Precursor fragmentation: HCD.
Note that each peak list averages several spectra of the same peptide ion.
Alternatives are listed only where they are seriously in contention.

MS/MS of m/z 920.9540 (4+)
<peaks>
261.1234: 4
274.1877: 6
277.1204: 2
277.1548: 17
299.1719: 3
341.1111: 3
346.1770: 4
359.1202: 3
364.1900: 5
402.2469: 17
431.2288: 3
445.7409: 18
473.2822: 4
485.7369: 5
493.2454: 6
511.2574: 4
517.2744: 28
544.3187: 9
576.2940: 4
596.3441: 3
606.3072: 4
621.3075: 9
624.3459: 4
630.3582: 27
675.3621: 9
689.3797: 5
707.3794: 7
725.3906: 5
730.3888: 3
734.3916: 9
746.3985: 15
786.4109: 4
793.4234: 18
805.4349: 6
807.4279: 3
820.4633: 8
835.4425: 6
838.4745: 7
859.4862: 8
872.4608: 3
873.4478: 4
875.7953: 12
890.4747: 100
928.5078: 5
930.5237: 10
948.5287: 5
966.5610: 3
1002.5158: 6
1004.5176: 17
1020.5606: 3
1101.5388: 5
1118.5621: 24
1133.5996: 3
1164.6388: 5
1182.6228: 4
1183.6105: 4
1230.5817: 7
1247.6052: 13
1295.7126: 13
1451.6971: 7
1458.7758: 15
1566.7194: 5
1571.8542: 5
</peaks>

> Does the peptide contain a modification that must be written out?
Yes. Modification(s): oxidation on M11.

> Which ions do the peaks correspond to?
274.1877: y2, 402.2469: y3, 517.2744: y4, 630.3582: y5, 793.4234: y6, 890.4747: y7, 445.7409: y7 2+, 1004.5176: y8, 1118.5621: y9, 1247.6052: y10, 1451.6971: y12, 1566.7194: y13, 277.1548: b2, 364.1900: b3, 511.2574: b4, 624.3459: b5, 725.3906: b6, 838.4745: b7, 966.5610: b8, 872.4608: y7-H2O, 873.4478: y7-NH3, 1101.5388: y9-NH3, 1230.5817: y10-NH3, 346.1770: b3-H2O, 493.2454: b4-H2O, 707.3794: b6-H2O, 820.4633: b7-H2O, 596.3441: a5, 261.1234: internal-PY, 277.1204: internal-FE, 299.1719: internal-IAN, 341.1111: internal-NED-H2O, 359.1202: internal-NED

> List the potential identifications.
YLSFLTLKPTM[+15.9949]YIANVNEDGFENNPYLDQVR (confidence 0.99)

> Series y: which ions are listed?
y2, y3, y4, y5, y6, y7, y8, y9, y10, y12 and y13.

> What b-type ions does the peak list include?
b2, b3, b4, b5, b6, b7 and b8.